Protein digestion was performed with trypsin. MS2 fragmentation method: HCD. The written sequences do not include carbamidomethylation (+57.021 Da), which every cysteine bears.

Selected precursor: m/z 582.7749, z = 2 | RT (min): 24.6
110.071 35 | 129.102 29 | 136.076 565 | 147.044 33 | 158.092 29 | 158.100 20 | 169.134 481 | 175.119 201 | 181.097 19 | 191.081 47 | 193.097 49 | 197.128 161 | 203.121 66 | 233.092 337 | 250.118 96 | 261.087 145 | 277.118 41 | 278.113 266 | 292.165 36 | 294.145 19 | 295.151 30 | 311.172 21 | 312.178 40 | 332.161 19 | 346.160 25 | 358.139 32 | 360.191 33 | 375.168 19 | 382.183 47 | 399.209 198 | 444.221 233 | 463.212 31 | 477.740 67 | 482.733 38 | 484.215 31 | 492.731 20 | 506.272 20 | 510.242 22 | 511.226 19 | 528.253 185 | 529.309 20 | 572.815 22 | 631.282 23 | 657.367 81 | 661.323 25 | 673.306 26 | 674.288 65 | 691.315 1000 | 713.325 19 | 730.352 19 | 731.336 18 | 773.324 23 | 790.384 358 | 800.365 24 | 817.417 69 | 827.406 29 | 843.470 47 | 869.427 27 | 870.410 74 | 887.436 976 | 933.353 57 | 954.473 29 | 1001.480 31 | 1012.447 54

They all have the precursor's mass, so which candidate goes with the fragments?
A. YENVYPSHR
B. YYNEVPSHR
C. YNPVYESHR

C, that is, YNPVYESHR.

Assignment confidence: 99%
Fragment ions:
* 110.071 = immonium H
* 136.076 = immonium Y
* 158.092 = y1-NH3
* 169.134 = PV-CO internal
* 175.119 = y1
* 197.128 = PV internal
* 250.118 = a2
* 261.087 = b2-NH3
* 278.113 = b2
* 295.151 = y2-NH3
* 311.172 = NPV internal
* 312.178 = y2
* 346.160 = y5 2+
* 358.139 = b3-NH3
* 360.191 = PVY internal
* 375.168 = b3
* 382.183 = y3-NH3
* 399.209 = y3
* 444.221 = y7 2+
* 492.731 = y8-NH3 2+
* 510.242 = y4-H2O
* 511.226 = y4-NH3
* 528.253 = y4
* 673.306 = y5-H2O
* 674.288 = y5-NH3
* 691.315 = y5
* 713.325 = PVYESH internal
* 790.384 = y6
* 869.427 = y7-H2O
* 870.410 = y7-NH3
* 887.436 = y7
* 1001.480 = y8